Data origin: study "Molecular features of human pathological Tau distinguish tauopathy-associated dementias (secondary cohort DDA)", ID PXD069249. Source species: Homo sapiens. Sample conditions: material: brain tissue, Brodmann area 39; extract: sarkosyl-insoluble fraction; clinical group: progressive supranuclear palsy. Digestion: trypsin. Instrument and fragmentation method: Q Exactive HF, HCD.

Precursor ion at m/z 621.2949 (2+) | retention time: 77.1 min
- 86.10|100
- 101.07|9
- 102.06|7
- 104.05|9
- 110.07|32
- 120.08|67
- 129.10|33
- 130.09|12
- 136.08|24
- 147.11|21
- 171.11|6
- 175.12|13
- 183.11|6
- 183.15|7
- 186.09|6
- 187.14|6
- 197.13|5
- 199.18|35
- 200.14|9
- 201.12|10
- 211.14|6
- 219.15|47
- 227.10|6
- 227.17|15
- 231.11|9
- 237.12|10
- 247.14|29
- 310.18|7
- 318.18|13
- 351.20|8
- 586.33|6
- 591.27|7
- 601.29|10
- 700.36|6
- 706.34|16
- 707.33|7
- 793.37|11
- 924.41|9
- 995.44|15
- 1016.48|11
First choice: VFAMSPEEFGK - confident
Modified residues: none
Theoretical neutral mass: 1240.5798 Da
Error: -3.7 ppm
Intensity explained: 46%
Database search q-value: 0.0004
Protein's organism: Homo sapiens
Ions assigned:
102.06: imm E
104.05: imm M
120.08: imm F
129.10: y1-H2O
130.09: y1-NH3
147.11: y1
219.15: a2
247.14: b2
318.18: b3
351.20: y3
591.27: y5-H2O
706.34: y6
793.37: y7
924.41: y8
995.44: y9